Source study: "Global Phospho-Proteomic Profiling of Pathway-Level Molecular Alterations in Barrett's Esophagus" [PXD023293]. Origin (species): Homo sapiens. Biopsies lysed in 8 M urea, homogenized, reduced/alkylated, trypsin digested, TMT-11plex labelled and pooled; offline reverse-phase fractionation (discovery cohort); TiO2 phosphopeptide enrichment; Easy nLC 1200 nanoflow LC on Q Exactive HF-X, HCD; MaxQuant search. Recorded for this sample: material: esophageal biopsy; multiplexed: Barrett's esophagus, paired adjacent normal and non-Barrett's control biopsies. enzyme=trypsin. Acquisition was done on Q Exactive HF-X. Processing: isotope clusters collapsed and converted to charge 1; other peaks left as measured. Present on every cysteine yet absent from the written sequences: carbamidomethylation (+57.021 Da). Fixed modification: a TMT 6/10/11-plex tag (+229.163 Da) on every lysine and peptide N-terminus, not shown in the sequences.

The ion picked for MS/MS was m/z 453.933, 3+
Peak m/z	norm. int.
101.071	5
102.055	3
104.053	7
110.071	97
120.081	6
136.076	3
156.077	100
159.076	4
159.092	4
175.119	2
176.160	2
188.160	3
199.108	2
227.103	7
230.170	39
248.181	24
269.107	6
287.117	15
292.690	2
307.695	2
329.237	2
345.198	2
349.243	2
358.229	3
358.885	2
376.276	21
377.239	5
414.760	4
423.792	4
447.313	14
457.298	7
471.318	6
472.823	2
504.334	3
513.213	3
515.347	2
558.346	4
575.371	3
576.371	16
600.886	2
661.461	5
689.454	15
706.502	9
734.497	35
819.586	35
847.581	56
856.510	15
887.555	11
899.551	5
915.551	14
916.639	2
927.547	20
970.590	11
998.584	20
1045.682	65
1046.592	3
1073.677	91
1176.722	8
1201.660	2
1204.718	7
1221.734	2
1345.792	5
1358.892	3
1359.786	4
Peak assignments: [(156.077, "y1"), (110.071, "Imm-H"), (1073.677, "b5"), (1045.682, "a5"), (847.581, "b3"), (230.170, "whole tag"), (734.497, "b2"), (819.586, "a3"), (287.117, "y2"), (706.502, "a2"), (1176.722, "a6"), (1204.718, "b6"), (227.103, "int(PE)"), (104.053, "Imm-M"), (120.081, "Imm-F"), (269.107, "y2-18"), (377.239, "b1"), (1359.786, "p"), (102.055, "Imm-E"), (513.213, "y4"), (199.108, "int(PE-28)"), (349.243, "a1"), (472.823, "b4^2+")]
Putative IDs:
1. FKIPEMH: confident, 98%
Mods: only the fixed ones | Molecular formula: C58[13C]8H104N12[15N]2O14S | Backbone bonds with an ion: 6 of 6 | From protein: Neuroblast differentiation-associated protein AHNAK (AHNAK, Q09666) | Location: 3733-3739 | Order taken from the database: none